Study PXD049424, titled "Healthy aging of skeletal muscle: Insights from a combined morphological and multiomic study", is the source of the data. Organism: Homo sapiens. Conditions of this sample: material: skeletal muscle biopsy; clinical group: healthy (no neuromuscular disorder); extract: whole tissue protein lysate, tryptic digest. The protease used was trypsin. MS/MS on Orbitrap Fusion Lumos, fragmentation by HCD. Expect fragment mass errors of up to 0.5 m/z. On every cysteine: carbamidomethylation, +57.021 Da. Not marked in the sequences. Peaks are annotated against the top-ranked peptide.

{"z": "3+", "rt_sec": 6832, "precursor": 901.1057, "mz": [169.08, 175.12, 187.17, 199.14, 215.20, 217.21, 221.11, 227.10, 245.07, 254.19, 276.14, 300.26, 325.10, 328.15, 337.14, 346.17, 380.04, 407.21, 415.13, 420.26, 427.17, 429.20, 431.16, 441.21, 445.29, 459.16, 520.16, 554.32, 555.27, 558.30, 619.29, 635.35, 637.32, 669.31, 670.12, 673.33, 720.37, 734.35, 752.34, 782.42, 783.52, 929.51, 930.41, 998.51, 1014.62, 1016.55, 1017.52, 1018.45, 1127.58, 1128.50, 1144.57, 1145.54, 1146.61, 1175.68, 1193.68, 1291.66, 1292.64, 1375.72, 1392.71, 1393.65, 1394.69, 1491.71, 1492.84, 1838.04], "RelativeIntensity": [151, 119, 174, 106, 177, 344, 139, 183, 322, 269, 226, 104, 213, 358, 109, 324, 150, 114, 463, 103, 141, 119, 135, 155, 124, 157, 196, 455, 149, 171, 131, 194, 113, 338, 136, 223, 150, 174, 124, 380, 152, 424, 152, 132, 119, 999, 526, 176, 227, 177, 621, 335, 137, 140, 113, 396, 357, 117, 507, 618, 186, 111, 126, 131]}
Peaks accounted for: y1 = 175.12 | y2 = 276.14 | y3 = 407.21 | y4 = 554.32 | y5 = 669.31 | y6 = 782.42 | y7 = 929.51 | y8 = 1016.55 | y9 = 1144.57 | y10 = 1291.66 | y11 = 1392.71 | y12 = 1491.71 | b2 = 245.07 | b3 = 346.17 | b4 = 459.16 | b5 = 558.30 | b6 = 673.33 | y8-H2O = 998.51 | y9-NH3 = 1127.58 | y11-NH3 = 1375.72 | b2-H2O = 227.10 | b4-H2O = 441.21 | b7-H2O = 752.34 | a2 = 217.21 | y4 13C = 555.27 | y5 13C = 670.12 | y6 13C = 783.52 | y7 13C = 930.41 | y8 13C = 1017.52 | y9-NH3 13C = 1128.50 | y9 13C = 1145.54 | y10 13C = 1292.64 | y12 13C = 1492.84
Top hit: IMTLVDPN(-nh3)GQGTVTFQSFIDFMTR (confidence 40%); alternatively IMTLVDPNGQ(-nh3)GTVTFQSFIDFMTR (confidence 30%)
The doubt is over which residue is modified.